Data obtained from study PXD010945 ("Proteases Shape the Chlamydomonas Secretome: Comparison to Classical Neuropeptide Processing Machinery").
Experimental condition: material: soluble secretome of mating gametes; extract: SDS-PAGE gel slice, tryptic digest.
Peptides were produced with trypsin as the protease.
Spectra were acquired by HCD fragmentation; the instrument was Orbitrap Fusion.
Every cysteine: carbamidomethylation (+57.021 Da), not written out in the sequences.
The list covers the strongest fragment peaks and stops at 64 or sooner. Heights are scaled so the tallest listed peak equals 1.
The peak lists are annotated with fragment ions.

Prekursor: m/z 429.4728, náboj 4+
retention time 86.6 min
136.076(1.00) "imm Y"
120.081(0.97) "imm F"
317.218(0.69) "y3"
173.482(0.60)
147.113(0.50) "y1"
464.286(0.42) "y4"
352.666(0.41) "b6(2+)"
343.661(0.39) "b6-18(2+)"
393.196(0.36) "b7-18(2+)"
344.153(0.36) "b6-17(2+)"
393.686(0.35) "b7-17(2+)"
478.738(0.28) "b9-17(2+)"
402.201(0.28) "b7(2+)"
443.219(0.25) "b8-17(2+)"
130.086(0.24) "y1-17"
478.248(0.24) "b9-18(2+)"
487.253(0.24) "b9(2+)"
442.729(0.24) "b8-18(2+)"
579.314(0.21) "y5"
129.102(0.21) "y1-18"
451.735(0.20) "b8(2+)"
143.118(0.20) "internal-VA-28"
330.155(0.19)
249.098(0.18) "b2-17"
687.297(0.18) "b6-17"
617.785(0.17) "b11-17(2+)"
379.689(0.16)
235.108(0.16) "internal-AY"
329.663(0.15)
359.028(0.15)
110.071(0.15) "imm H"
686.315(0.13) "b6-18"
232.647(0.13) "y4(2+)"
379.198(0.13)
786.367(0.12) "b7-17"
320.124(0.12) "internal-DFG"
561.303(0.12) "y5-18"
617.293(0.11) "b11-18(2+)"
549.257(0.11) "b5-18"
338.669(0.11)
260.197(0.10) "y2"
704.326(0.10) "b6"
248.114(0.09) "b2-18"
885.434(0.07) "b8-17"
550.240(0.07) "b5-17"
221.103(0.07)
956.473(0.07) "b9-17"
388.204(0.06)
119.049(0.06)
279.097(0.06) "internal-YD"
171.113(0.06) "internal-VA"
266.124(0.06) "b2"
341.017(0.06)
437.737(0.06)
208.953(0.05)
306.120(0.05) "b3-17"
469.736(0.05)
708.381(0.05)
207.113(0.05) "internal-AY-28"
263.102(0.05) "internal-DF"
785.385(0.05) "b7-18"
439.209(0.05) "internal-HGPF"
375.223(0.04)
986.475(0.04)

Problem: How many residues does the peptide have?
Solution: 15 residues in total.

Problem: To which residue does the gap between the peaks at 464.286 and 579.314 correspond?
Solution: Here the gap is 115.028, a match for aspartate (D) with its residue mass of 115.027.

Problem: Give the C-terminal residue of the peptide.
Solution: Lysine (K)

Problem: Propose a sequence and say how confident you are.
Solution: QHGPFHVVAYDFGIK, probability 0.99

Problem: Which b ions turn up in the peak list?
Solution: b2, b6, b7, b8 and b9.